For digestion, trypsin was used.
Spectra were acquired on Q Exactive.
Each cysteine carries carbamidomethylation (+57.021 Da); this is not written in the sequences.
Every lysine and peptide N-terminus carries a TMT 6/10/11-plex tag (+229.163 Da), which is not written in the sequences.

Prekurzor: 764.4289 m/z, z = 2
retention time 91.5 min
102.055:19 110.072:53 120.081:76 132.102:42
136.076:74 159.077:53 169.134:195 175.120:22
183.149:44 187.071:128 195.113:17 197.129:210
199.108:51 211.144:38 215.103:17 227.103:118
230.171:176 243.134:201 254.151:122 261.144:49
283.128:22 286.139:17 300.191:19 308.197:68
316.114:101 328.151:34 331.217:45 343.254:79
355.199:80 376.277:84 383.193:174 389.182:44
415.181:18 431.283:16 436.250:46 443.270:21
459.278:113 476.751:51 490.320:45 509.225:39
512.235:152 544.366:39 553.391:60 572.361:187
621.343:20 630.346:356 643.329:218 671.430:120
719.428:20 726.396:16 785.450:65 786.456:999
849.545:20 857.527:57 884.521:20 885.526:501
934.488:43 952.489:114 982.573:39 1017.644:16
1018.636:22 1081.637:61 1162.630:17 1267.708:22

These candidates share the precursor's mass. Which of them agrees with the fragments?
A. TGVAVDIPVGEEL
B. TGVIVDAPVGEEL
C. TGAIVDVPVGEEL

C, TGAIVDVPVGEEL. A count of matched b and y ions gives 8 for A, 8 for B and 12 for C.

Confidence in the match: 0.99
Peak assignments:
786.456	b(6)
885.526	b(7)
643.329	y(6)
197.129	int VP
243.134	y(2)-18
169.134	int VP-28
572.361	b(4)
230.171	tag ion
383.193	int PVGE
512.235	int PVGEE
187.071	int GE
254.151	int PVG
671.430	b(5)
459.278	b(3)
316.114	int GEE
1081.637	b(9)
857.527	a(7)
159.077	int GE-28
261.144	y(2)
331.217	b(1)
132.102	y(1)
544.366	a(4)
982.573	b(8)
1267.708	b(11)
102.055	immonium E
415.181	int VGEE
215.103	int VD
286.139	int VGE
431.283	a(3)